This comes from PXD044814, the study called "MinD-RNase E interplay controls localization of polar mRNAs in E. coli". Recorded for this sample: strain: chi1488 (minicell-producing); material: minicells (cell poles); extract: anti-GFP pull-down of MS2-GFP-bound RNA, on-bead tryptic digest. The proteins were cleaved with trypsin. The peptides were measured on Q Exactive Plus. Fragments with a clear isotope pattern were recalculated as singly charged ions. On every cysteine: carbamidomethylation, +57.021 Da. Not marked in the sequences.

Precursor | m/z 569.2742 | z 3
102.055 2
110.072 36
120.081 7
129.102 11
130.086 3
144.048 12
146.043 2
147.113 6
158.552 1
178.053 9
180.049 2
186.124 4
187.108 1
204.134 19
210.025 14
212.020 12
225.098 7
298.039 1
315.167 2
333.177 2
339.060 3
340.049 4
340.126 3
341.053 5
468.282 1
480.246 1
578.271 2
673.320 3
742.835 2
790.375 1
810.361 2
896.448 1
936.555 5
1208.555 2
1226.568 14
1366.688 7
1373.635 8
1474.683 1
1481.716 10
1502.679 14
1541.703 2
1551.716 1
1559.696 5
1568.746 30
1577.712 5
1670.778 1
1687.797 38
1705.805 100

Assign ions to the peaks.
* 102.055 = Imm-E
* 110.072 = Imm-H
* 120.081 = Imm-F
* 129.102 = y1-18
* 130.086 = y1-17
* 147.113 = y1
* 186.124 = y2-18
* 187.108 = y2-17
* 204.134 = y2
* 225.098 = b2
* 315.167 = y3-18
* 333.177 = y3
* 340.126 = b3
* 480.246 = y4
* 578.271 = b9^2+
* 742.835 = b12-18^2+
* 810.361 = b6
* 896.448 = y8
* 1208.555 = b10-18
* 1226.568 = b10
* 1366.688 = y11
* 1373.635 = b11
* 1474.683 = a12
* 1481.716 = y12
* 1502.679 = b12
* 1541.703 = b13-18
* 1551.716 = y13-17
* 1559.696 = b13
* 1568.746 = y13
* 1705.805 = p

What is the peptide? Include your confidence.
HSDWQRPTFAFEGK
Probability correct: 0.99